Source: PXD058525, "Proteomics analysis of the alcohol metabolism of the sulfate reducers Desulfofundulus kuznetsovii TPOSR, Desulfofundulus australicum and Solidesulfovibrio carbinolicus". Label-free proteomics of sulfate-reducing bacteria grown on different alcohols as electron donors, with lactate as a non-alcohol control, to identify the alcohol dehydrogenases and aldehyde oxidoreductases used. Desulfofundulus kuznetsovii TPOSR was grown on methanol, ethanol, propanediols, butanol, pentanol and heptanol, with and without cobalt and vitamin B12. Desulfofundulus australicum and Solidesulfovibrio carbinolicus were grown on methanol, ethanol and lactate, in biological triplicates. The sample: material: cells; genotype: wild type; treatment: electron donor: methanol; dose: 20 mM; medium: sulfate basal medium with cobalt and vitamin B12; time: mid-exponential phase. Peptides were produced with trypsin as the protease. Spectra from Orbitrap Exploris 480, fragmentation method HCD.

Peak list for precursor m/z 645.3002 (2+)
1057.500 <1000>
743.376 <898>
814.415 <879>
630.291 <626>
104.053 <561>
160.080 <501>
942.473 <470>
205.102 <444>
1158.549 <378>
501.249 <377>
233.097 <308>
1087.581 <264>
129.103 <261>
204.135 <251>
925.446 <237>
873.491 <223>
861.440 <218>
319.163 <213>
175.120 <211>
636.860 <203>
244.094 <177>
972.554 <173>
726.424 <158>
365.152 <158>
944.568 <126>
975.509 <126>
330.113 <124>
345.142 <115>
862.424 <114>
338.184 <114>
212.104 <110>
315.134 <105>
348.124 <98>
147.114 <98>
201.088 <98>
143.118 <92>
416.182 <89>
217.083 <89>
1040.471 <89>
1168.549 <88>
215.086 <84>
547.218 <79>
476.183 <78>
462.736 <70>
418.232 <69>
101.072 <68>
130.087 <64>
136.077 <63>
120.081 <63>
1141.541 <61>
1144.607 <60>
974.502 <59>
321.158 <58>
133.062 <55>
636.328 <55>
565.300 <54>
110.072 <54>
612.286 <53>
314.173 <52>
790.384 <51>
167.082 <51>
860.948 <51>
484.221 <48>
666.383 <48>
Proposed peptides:
* MTDQALEYYR | almost certain
PTMs: none | Elemental formula: C56H84N14O19S | Monoisotopic mass: 1288.5758 Da | Error: +7.8 ppm | Matched intensity: 65% | Backbone bonds with an ion: 9 of 9 | Protein match: Uncharacterized protein (C3Y92_05480, A0A4V0YQL5) | Location: 189-198 | Observed mass: 1288.586 Da
Labelled peaks:
1057.500 <1000> "y(8)"
743.376 <898> "y(5)"
814.415 <879> "y(6)"
630.291 <626> "y(4)"
104.053 <561> "immonium M"
160.080 <501> "none"
942.473 <470> "y(7)"
205.102 <444> "a(2)"
1158.549 <378> "y(9)"
501.249 <377> "y(3)"
233.097 <308> "b(2)"
1087.581 <264> "none"
129.103 <261> "none"
204.135 <251> "none"
925.446 <237> "y(7)-NH3"
873.491 <223> "none"
861.440 <218> "none"
319.163 <213> "none"
175.120 <211> "y(1)"
636.860 <203> "none"
244.094 <177> "int DQ"
972.554 <173> "none"
726.424 <158> "none"
365.152 <158> "none"
944.568 <126> "none"
975.509 <126> "none"
330.113 <124> "b(3)-H2O"
345.142 <115> "int TDQ"
862.424 <114> "none"
338.184 <114> "y(2)"
212.104 <110> "none"
315.134 <105> "int DQA"
348.124 <98> "b(3)"
147.114 <98> "none"
201.088 <98> "none"
143.118 <92> "none"
416.182 <89> "int TDQA"
217.083 <89> "int TD"
1040.471 <89> "y(8)-NH3"
1168.549 <88> "none"
215.086 <84> "b(2)-H2O"
547.218 <79> "b(5)"
476.183 <78> "b(4)"
462.736 <70> "y(7)-H2O^2"
418.232 <69> "none"
101.072 <68> "immonium Q"
130.087 <64> "none"
136.077 <63> "immonium Y"
120.081 <63> "none"
1141.541 <61> "none"
1144.607 <60> "none"
974.502 <59> "none"
321.158 <58> "y(2)-NH3"
133.062 <55> "none"
636.328 <55> "none"
565.300 <54> "none"
110.072 <54> "none"
612.286 <53> "y(4)-H2O"
314.173 <52> "int ALE"
790.384 <51> "none"
167.082 <51> "none"
860.948 <51> "none"
484.221 <48> "y(3)-NH3"
666.383 <48> "none"